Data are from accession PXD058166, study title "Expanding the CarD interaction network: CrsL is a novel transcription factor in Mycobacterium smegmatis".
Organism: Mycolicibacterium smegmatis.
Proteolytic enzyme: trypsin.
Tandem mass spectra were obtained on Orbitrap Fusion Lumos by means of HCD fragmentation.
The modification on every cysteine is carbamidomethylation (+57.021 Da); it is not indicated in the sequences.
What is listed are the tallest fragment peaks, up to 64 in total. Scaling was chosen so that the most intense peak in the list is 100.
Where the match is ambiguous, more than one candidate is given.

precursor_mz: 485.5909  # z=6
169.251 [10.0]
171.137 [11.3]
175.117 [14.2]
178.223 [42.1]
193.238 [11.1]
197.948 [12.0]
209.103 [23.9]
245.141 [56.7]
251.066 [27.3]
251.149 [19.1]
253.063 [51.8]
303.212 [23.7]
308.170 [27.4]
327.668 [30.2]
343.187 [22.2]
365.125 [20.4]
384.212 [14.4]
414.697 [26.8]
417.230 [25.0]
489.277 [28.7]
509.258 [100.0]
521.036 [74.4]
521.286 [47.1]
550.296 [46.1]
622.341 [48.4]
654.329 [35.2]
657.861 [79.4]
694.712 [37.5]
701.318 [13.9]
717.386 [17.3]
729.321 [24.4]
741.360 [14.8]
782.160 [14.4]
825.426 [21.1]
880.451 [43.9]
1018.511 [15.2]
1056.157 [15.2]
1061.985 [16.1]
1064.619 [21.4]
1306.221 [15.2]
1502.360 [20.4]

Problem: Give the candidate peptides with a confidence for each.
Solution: VAHIEYDPNRTANIALLHYLDGEKR
Posterior probability: 99%

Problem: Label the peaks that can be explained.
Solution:
y1	175.117
internal AH	209.103
y4++	245.141
internal HI	251.149
y2	303.212
b3	308.170
b7++	414.697
y4	489.277
y8++	509.258
b5	550.296
y10++	622.341
internal PNRTAN	654.329
y11++	657.861
y6	717.386
b13++	741.360
y7	880.451